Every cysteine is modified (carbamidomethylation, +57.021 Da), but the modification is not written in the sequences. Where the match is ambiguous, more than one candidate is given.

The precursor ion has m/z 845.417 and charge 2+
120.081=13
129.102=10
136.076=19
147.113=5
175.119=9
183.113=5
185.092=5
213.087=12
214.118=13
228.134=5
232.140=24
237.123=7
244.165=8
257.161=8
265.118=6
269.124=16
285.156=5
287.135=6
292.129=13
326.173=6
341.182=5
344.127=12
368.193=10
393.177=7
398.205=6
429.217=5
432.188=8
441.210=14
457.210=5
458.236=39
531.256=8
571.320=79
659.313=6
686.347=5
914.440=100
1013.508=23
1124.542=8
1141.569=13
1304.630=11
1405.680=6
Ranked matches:
1. VGGATYQVPMDIPEGR | 0.99
Mods: none
Molecular formula: C73H116N20O24S
Theoretical neutral mass: 1688.8192 Da
Share of listed intensity explained: 85%
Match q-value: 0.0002
Protein match: Small ribosomal subunit protein uS7 (rpsG, Q73NV4)
Order not fixed by the main ion series: V1-G3, P9-M10, P13-E14
Assigned peaks:
- a2, 129.10
- immonium Y, 136.08
- y1, 175.12
- b3, 214.12
- internal QV, 228.13
- y2, 232.14
- internal TY-CO, 237.12
- a4, 257.16
- internal TY, 265.12
- b4, 285.16
- internal GGAT, 287.14
- internal YQ, 292.13
- internal DIP, 326.17
- internal PMD, 344.13
- b5-H2O, 368.19
- internal TYQ, 393.18
- y4-NH3, 441.21
- internal PMDI, 457.21
- y4, 458.24
- b6-H2O, 531.26
- y5, 571.32
- b7-H2O, 659.31
- y6, 686.35
- y8, 914.44
- y9, 1013.51
- y10-NH3, 1124.54
- y10, 1141.57
- y11, 1304.63
- y12, 1405.68

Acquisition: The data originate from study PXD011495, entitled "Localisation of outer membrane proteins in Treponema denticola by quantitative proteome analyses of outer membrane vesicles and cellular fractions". Organism of origin: Treponema denticola ATCC 35405. Sample conditions: strain: ATCC 35405. Digestion enzyme: trypsin. For these measurements the instrument was Q Exactive.